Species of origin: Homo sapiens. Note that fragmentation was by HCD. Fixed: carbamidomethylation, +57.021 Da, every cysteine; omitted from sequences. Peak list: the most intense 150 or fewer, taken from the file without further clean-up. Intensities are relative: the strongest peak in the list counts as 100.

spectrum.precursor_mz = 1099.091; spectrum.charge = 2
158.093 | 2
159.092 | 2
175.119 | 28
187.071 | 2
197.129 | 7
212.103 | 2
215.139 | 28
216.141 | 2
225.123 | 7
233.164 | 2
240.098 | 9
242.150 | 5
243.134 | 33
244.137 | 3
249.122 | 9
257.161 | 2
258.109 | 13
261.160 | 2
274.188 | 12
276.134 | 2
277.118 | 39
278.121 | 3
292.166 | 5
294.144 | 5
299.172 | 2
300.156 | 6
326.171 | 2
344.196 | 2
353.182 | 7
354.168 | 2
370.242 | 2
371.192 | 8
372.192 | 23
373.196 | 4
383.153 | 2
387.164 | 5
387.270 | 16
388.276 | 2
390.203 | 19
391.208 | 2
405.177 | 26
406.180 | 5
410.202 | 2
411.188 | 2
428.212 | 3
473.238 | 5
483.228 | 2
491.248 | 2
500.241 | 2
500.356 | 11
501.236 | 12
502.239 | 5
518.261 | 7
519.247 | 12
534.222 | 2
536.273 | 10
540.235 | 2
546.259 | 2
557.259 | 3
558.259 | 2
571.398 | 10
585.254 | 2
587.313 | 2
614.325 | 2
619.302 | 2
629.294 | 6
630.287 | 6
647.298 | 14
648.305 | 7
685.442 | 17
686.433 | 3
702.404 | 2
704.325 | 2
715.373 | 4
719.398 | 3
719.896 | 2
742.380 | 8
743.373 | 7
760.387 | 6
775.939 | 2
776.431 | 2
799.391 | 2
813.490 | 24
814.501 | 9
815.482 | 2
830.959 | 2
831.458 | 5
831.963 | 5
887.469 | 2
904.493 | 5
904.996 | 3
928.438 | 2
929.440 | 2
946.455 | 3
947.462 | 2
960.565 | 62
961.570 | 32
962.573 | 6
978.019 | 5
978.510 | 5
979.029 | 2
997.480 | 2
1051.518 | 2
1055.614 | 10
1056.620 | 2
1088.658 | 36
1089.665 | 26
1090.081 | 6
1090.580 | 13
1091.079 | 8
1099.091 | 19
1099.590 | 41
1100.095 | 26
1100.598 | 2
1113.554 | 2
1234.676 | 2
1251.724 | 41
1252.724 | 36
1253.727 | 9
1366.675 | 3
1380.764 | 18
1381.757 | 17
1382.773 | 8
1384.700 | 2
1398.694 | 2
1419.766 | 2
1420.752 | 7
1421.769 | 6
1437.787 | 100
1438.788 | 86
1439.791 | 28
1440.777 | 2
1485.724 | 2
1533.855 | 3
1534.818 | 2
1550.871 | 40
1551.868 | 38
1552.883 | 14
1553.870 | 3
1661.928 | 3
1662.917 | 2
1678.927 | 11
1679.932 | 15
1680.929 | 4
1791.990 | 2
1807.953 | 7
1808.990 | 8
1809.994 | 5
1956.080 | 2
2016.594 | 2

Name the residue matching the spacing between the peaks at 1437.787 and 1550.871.
The gap equals 113.084 and corresponds to leucine or isoleucine (L/I), which has a residue mass of 113.084.

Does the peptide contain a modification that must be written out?
No, there is none to report.

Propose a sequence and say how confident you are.
ELFEQLGEYKFQNALLVR
Confidence in the match: very strong, 99%

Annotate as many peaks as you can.
- y12+, 1437.79
- y12+ 13C, 1438.79
- y8+, 960.57
- precursor++ 13C, 1099.59
- y10+, 1251.72
- y13+, 1550.87
- internal FE, 277.12
- y13+ 13C, 1551.87
- y9+, 1088.66
- y10+ 13C, 1252.72
- b2+, 243.13
- y8+ 13C, 961.57
- y1+, 175.12
- a2+, 215.14
- y12+ 13C2, 1439.79
- precursor++ 13C2, 1100.10
- y9+ 13C, 1089.67
- internal FEQ, 405.18
- y7+, 813.49
- b3-H2O+, 372.19
- precursor++, 1099.09
- b3+, 390.20
- y11+, 1380.76
- y11+ 13C, 1381.76
- y6+, 685.44
- y3+, 387.27
- y14+ 13C, 1679.93
- b5+, 647.30
- y13+ 13C2, 1552.88
- internal EQ, 258.11
- precursor-NH3++, 1090.58
- b4+, 519.25
- y2+, 274.19
- b4-H2O+, 501.24
- y14+, 1678.93
- y4+, 500.36
- y5+, 571.40
- internal EQ-H2O, 240.10
- y7+ 13C, 814.50
- y10+ 13C2, 1253.73
- internal FE-CO, 249.12
- precursor-NH3++ 13C, 1091.08
- b6-H2O+, 742.38
- internal EQL, 371.19
- y12-NH3+, 1420.75
- internal LFEQ, 518.26
- internal EQL-H2O, 353.18
- y15+, 1807.95
- b5+ 13C, 648.31
- b2-H2O+, 225.12
- precursor-H2O++, 1090.08
- b5-H2O+, 629.29
- y8+ 13C2, 962.57
- b6+, 760.39
- internal LGE, 300.16
- y16++, 978.02
- internal FEQ-H2O, 387.16
- internal FEQ 13C, 406.18
- internal YK, 292.17
- y15++, 904.49
- y14-NH3++ 13C, 831.96
- b4-H2O+ 13C, 502.24
- internal QL, 242.15
- y14-NH3++, 831.46
- b3-H2O+ 13C, 373.20
- y14+ 13C2, 1680.93
- b11-H2O+, 1366.68
- y15++ 13C, 905.00
- internal FE 13C, 278.12
- b8+, 946.46
- internal EQLG, 428.21
- y12++, 719.40
- y13-NH3+, 1533.86
- b2+ 13C, 244.14
- b8+ 13C, 947.46
- internal GE, 187.07
- y14-H2O++, 830.96
- precursor++ 13C3, 1100.60
- y2-NH3+, 257.16
- b3+ 13C, 391.21
- y13++, 775.94
- internal LF, 261.16
- internal QLG, 299.17
- internal FQ, 276.13
- y1-NH3+, 158.09
- internal LF-CO, 233.16
- y12-H2O+, 1419.77
- y3+ 13C, 388.28
- b8-H2O+ 13C, 929.44
- y12++ 13C, 719.90
- b7-H2O+, 799.39
- a4+, 491.25
- b8-H2O+, 928.44
- b10++, 619.30
- y3-NH3+, 370.24
- a2+ 13C, 216.14